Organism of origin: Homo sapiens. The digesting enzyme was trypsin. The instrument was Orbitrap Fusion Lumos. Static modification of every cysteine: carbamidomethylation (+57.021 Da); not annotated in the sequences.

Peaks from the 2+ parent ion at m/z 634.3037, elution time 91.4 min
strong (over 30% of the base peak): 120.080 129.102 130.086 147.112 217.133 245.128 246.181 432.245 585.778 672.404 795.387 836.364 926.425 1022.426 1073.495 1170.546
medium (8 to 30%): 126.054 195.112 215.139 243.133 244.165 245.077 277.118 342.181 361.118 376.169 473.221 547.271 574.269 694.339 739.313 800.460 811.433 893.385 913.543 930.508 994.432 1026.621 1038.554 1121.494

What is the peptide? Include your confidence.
{"PPFMTFDGEVK": "confident"}

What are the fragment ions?
120.080 → imm F
129.102 → y(1)-H2O
130.086 → y(1)-NH3
147.112 → y(1)
195.112 → b(2)
217.133 → internal PF-CO
245.128 → internal PF
246.181 → y(2)
342.181 → b(3)
376.169 → internal PFM
432.245 → y(4)
473.221 → b(4)
547.271 → y(5)
574.269 → b(5)
585.778 → y(10)²⁺
694.339 → y(6)
739.313 → internal PFMTFD
795.387 → y(7)
836.364 → b(7)
893.385 → b(8)
926.425 → y(8)
994.432 → a(9)
1022.426 → b(9)
1073.495 → y(9)
1121.494 → b(10)
1170.546 → y(10)

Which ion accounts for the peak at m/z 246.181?
Ion y(2) is the peak at m/z 246.181: the last 2 residues (VK), charge 1+.

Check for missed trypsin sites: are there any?
It has none.